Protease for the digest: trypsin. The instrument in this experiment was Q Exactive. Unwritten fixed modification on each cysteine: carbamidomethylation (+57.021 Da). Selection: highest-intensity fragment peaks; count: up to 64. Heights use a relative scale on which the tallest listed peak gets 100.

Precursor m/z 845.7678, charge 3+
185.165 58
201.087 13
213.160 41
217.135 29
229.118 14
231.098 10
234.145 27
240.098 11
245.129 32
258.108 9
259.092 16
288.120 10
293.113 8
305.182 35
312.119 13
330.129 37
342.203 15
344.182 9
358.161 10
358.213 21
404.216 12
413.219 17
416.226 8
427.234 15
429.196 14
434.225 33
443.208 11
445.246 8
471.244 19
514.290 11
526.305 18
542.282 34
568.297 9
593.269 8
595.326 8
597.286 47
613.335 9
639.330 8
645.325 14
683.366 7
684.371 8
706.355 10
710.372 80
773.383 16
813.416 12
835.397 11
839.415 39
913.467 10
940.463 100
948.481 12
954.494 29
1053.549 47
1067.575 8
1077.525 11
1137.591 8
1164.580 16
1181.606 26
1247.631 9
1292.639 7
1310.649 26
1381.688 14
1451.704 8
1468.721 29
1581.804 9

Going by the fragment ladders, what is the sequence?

Precursor: m/z 845.7678; charge: 3+; neutral mass: 2534.282 Da.

Reading from the C-terminal end, the y series starts at water plus a proton (19.018):
y2 234.145: +215.127 = a gap (could be K + S, in either order)
y3 305.182: +71.037 = A
y4 434.225: +129.043 = E
y5 597.286: +163.061 = Y
y7 839.415: +242.129 = a gap (could be E + L/I, or K + N, in either order)
y8 940.463: +101.048 = T
y9 1053.549: +113.086 = L/I
y10 1181.606: +128.057 = Q
y11 1310.649: +129.043 = E
y12 1381.688: +71.039 = A
y13 1468.721: +87.033 = S
y14 1581.804: +113.083 = L/I
The whole peptide (MH+) lies 953.48 above the last y ion, matching a gap, not read here

b series, N-terminal end first, starting from the mass of a proton (1.007):
b2 213.160: +212.153 = a gap (could be L/I + V, in either order)
b3 342.203: +129.043 = E
b4 471.244: +129.041 = E
b5 542.282: +71.038 = A
b6 639.330: +97.048 = P
b7 710.372: +71.042 = A
b9 954.494: +244.122 = a gap (could be F + P, or L/I + M, in either order)
b10 1067.575: +113.081 = L/I

So far the sequence reads [gap 212.153]EEAPA[gap 244.122]LSAEQLT[gap 242.129]YEA[gap 215.127], with masses in place of the unread parts. I and L are not distinguished.

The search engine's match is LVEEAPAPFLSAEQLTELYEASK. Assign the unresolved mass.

212.153 = LV (calculated 212.152)
244.122 = PF (calculated 244.121)
242.129 = EL (calculated 242.127)
215.127 = SK (calculated 215.127)
The whole peptide comes to 2534.279 Da, against 2534.282 measured.

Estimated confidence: 99%
Matched peaks:
940.463,y8
710.372,b7
185.165,a2
597.286,y5
1053.549,y9
213.160,b2
839.415,y7
330.129,internal-EEA
305.182,y3
542.282,b5
434.225,y4
245.129,internal-PF
954.494,b9
217.135,internal-PF-28
1468.721,y13
234.145,y2
1181.606,y10
1310.649,y11
358.213,internal-PFL
471.244,b4
526.305,internal-PAPFL
413.219,internal-PAPF
259.092,internal-EE
1164.580,y10-17
342.203,b3
1381.688,y12
429.196,internal-VEEA
645.325,internal-PFLSAE
229.118,internal-VE
201.087,internal-EA
312.119,internal-EEA-18
514.290,a5
240.098,internal-EQ-18
913.467,y16^2+
358.161,internal-VEE
231.098,internal-TE
288.120,internal-SAE
613.335,internal-PAPFLS
258.108,internal-EQ
344.182,internal-LTE
1581.804,y14
445.246,internal-PFLS
1067.575,b10
639.330,b6
293.113,internal-YE
1292.639,y11-18